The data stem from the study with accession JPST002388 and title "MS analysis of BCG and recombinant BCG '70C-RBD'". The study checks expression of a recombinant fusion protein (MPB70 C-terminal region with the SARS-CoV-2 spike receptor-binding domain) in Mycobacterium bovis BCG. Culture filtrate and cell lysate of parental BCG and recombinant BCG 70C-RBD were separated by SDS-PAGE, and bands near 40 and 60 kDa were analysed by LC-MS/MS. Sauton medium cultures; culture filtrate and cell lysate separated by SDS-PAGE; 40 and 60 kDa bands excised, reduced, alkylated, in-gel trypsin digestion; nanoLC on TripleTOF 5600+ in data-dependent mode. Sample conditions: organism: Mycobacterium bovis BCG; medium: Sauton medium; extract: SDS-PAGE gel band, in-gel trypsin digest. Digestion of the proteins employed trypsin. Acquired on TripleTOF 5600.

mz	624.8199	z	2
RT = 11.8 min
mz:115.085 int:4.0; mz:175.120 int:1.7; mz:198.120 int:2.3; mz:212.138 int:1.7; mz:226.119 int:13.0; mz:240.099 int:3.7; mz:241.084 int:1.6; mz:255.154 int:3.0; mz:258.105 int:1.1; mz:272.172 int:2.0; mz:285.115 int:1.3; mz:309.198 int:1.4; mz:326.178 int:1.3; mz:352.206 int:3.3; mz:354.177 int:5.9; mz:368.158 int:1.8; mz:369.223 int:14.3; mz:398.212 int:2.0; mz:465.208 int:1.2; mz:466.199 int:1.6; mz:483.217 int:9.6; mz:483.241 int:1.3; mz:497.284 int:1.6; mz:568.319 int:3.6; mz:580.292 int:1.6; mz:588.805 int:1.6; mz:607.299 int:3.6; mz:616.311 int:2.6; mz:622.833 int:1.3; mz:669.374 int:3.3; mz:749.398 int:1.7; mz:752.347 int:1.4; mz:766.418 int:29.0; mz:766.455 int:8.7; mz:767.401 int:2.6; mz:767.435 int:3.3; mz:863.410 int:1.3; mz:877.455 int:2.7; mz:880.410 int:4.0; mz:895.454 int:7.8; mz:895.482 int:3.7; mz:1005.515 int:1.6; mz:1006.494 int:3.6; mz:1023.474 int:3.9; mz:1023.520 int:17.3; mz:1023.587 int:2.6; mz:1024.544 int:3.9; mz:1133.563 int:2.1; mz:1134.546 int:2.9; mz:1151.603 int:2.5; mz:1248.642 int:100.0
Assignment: PQQEPTAQPPR
Probability correct: 99%
Mods: none
Monoisotopic mass: 1247.6258 Da
Bonds covered: 10 of 10
Specificity: one end was not made by the enzyme
Assigned peaks:
* 175.12 = y1
* 272.17 = y2
* 369.22 = y3
* 497.28 = y4
* 568.32 = y5
* 669.37 = y6
* 766.42 = y7
* 895.45 = y8
* 1023.52 = y9
* 1151.60 = y10
* 226.12 = b2
* 354.18 = b3
* 483.22 = b4
* 752.35 = b7
* 880.41 = b8
* 352.21 = y3-NH3
* 749.40 = y7-NH3
* 877.46 = y8-H2O
* 1005.52 = y9-H2O
* 1006.49 = y9-NH3
* 1133.56 = y10-H2O
* 1134.55 = y10-NH3
* 465.21 = b4-H2O
* 466.20 = b4-NH3
* 198.12 = a2
* 326.18 = a3
* 616.31 = p-NH3(2+)
* 1248.64 = p
* 240.10 = QE-H2O internal
* 258.11 = QE internal